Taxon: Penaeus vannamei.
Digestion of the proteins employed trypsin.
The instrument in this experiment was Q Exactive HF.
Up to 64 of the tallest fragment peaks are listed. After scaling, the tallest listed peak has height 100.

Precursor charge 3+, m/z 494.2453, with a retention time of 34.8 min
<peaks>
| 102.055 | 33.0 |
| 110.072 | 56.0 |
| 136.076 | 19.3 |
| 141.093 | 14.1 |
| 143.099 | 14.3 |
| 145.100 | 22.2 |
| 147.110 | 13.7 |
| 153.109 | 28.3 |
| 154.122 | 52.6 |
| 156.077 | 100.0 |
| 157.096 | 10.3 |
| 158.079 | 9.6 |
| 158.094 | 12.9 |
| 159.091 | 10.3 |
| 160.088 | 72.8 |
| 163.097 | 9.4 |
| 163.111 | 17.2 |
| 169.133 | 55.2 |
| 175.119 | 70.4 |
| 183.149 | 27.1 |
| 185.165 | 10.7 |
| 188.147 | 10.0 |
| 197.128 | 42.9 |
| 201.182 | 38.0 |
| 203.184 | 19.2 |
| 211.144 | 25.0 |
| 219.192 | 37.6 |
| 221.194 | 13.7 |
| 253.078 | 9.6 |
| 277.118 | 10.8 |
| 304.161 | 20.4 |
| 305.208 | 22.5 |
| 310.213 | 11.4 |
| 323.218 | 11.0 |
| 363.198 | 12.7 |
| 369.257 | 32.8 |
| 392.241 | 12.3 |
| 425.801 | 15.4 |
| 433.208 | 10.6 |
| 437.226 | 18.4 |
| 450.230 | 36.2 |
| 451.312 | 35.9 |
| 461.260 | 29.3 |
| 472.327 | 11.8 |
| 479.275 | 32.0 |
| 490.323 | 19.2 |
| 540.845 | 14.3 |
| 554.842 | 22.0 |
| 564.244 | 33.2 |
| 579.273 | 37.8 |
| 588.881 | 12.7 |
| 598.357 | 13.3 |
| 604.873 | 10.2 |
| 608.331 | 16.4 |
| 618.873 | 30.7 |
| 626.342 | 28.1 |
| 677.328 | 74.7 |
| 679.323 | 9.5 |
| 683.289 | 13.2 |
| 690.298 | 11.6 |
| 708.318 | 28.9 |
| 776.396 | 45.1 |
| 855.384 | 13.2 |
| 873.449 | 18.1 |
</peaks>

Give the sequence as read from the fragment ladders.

The 3+ precursor ion, m/z 494.2453, has neutral mass 1479.714 Da.

Beginning at water plus a proton (19.018), read the y ions from the C-terminus:
y1 175.119: +156.101 = R
y3 363.198: +188.079 = a gap that could be G + M, or S + T
y4 450.230: +87.032 = S
y5 579.273: +129.043 = E
y6 708.318: +129.045 = E
y7 855.384: +147.066 = F
From: last y ion; to: whole peptide (MH+); difference: 625.34 = a gap (residues unknown)

b ions read from the N-terminal end; the starting point is a proton (1.007):
b1 392.241: +391.234 = S with the terminal +304.21
b2 479.275: +87.034 = S
b3 626.342: +147.067 = F

The steps fix [iTRAQ8plex]-SSFFEES<188.079>R, where a mass stands for residues that they leave open.

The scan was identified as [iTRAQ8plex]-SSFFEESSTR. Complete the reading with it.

The gap of 188.079 is ST, calculated 188.080.
Whole peptide: calculated 1479.715 Da, measured 1479.714.

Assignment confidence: 99%
Labelled peaks: y_1 (175.12), y_5 (579.27), y_4 (450.23), E immonium (102.06), b_2 (479.28), y_6 (708.32), b_3 (626.34), b_3-H2O (608.33), y_7 (855.38), y_1-NH3 (158.09), y_3 (363.20), b_1 (392.24), y_6-H2O (690.30), y_4-NH3 (433.21)